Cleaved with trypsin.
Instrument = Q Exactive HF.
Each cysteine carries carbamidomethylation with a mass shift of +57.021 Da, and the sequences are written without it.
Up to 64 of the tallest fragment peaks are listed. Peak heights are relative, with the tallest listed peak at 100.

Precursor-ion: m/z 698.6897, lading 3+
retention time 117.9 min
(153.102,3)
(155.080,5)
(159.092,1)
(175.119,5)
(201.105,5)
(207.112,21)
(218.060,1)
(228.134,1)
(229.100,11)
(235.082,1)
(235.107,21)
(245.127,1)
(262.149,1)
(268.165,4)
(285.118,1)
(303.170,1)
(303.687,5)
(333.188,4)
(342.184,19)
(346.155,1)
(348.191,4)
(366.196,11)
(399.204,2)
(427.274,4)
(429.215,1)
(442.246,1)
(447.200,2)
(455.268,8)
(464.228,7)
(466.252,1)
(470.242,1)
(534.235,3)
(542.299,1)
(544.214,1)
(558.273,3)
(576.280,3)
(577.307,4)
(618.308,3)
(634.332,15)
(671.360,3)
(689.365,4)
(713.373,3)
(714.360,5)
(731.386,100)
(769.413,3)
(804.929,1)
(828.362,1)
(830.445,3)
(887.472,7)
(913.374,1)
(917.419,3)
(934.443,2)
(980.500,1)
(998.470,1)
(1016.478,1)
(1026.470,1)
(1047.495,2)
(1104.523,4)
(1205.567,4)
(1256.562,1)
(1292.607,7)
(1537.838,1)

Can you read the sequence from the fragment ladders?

The neutral mass of the precursor (m/z 698.6897, 3+) is 2093.047 Da.

The y ions, taken from the C-terminus, build up from water plus a proton (19.018):
y1 175.119: +156.101 = R
y2 262.149: +87.030 = S
y3 333.188: +71.039 = A
y4 464.228: +131.040 = M
y5 577.307: +113.079 = L/I
y6 634.332: +57.025 = G
y7 731.386: +97.054 = P
y8 830.445: +99.059 = V
y9 887.472: +57.027 = G
y10 1047.495: +160.023 = C(+57.02)
y11 1104.523: +57.028 = G
y12 1205.567: +101.044 = T
y13 1292.607: +87.040 = S
From: last y ion; to: whole peptide (MH+); difference: 801.45 = residues not identified by this step

Series: b; read from: N-terminus; start: a proton (1.007):
b2 235.107: +234.100 = a gap that may be A + Y, or F + S, or H + P (this step gives no order)
b3 348.191: +113.084 = L/I
b5 576.280: +228.089 = a gap that may be M + P, or N + N (this step gives no order)
b6 689.365: +113.085 = L/I

From b 689.365, y 1292.607 and the neutral mass: 113.09 = L/I

The steps fix {234.100}L{228.089}LLSTGCGVPGLMASR, where a mass stands for residues that they leave open. I and L are not distinguished.

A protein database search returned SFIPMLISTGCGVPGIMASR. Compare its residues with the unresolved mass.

The gap of 234.100 is SF, calculated 234.100.
The gap of 228.089 is PM, calculated 228.093.
The peptide's calculated mass is 2093.047 Da.

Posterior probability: 99%
What each peak is: [(731.386, "y7"), (235.107, "b2"), (207.112, "a2"), (342.184, "internal IPM"), (634.332, "y6"), (229.100, "internal PM"), (366.196, "y7++"), (455.268, "internal IPML"), (1292.607, "y13"), (887.472, "y9"), (464.228, "y4"), (155.080, "internal PG"), (714.360, "y7-NH3"), (175.119, "y1"), (201.105, "internal PM-CO"), (689.365, "b6"), (348.191, "b3"), (577.307, "y5"), (333.188, "y3"), (1205.567, "y12"), (268.165, "internal PGI"), (1104.523, "y11"), (671.360, "b6-H2O"), (830.445, "y8"), (576.280, "b5"), (713.373, "y7-H2O"), (558.273, "b5-H2O"), (447.200, "y4-NH3"), (399.204, "internal PGIM"), (1047.495, "y10"), (218.060, "internal GC"), (542.299, "internal PMLIS"), (245.127, "y2-NH3"), (470.242, "internal PGIMA"), (262.149, "y2")]